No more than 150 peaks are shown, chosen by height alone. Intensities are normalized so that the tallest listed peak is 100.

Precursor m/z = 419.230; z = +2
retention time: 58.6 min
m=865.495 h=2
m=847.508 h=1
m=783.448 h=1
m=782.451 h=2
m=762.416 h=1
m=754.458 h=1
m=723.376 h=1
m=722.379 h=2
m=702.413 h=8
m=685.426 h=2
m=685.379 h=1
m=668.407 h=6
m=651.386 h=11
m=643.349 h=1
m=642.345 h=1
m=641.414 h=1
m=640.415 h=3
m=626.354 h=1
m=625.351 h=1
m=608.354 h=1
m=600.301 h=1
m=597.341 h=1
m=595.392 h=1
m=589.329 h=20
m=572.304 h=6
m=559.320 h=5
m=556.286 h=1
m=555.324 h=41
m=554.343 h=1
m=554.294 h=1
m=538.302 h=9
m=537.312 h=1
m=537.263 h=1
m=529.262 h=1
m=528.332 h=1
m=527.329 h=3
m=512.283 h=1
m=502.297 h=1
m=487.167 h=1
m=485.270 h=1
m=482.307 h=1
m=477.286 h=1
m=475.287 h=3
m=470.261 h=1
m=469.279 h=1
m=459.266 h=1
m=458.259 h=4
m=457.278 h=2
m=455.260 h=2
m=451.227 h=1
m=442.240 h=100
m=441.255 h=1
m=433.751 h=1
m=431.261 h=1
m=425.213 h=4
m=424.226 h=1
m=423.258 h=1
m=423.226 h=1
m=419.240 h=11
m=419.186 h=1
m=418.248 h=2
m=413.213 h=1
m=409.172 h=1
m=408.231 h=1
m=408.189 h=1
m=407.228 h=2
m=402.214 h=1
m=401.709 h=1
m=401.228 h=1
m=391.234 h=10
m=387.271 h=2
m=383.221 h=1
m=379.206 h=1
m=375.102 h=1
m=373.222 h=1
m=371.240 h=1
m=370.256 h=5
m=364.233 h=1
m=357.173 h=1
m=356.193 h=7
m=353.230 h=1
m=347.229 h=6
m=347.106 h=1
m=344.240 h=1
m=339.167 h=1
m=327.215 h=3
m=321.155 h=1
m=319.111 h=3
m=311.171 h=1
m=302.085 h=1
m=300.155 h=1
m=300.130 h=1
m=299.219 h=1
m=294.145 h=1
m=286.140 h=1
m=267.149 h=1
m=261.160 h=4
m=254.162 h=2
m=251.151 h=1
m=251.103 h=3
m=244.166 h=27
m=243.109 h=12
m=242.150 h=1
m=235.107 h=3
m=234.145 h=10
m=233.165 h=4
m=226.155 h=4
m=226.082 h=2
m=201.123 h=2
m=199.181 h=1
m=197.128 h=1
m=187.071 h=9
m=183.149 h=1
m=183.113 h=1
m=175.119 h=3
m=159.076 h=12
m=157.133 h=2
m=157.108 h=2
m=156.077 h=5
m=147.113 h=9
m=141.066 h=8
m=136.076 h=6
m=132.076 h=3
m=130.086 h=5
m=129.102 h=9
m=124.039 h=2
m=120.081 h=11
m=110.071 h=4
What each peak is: 147.113 y1, 244.166 y2, 391.234 y3, 538.302 y4, 651.386 y5, 187.071 b2, 300.155 b3, 129.102 y1-H2O, 130.086 y1-NH3, 226.155 y2-H2O, 373.222 y3-H2O, 762.416 y6-H2O, 159.076 a2, 408.231 internal-LFF, 120.081 imm. F
Match: GELFFPK [0.98]
Mods: none | Formula: C42H60N8O10 | Calculated monoisotopic mass: 836.4432 Da | Share of listed intensity explained: 24% | Measured neutral mass: 836.445 Da

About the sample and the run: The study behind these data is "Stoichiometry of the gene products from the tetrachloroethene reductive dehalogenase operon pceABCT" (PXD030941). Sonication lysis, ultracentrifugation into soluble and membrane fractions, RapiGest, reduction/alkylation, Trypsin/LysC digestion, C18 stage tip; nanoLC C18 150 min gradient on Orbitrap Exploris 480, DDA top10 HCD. Protease used: trypsin. MS used: Orbitrap Exploris 480.